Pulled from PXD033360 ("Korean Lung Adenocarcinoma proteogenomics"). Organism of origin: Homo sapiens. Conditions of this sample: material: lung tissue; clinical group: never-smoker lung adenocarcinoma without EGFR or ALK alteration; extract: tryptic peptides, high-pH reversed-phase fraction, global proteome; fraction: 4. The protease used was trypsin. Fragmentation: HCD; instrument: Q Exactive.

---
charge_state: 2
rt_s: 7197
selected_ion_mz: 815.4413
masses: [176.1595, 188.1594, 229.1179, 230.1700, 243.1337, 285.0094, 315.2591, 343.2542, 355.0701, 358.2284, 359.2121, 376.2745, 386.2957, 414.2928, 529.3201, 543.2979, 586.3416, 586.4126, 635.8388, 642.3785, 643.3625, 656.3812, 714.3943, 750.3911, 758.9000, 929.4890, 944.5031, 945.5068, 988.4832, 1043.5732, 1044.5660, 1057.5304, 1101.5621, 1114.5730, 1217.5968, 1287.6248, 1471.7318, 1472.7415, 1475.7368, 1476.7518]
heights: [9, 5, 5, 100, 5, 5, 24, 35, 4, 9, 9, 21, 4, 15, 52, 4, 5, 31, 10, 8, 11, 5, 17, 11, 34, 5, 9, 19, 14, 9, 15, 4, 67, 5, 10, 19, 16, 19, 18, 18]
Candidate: [+229.1629]-LADGGATNQGRVEI
Estimated confidence: secure
Alternative assignments: none in contention
Modified residues: a TMT 6/10/11-plex tag on the N-terminus | Monoisotopic mass: 1628.8685 Da | Intensity explained: 56% | Protein: Galectin-3-binding protein (LGALS3BP, Q08380) | Species: Homo sapiens | Stretches of unproven order: T7-N8, V12-I14
Matched peaks: 229.1179 = internal VE, 230.1700 = intact tag, 243.1337 = y_2-H2O, 315.2591 = a_1, 343.2542 = b_1, 386.2957 = a_2, 414.2928 = b_2, 529.3201 = b_3, 586.3416 = b_4, 635.8388 = b_11++, 643.3625 = b_5, 714.3943 = b_6, 929.4890 = b_8, 1057.5304 = b_9, 1101.5621 = y_11, 1114.5730 = b_10, 1287.6248 = y_13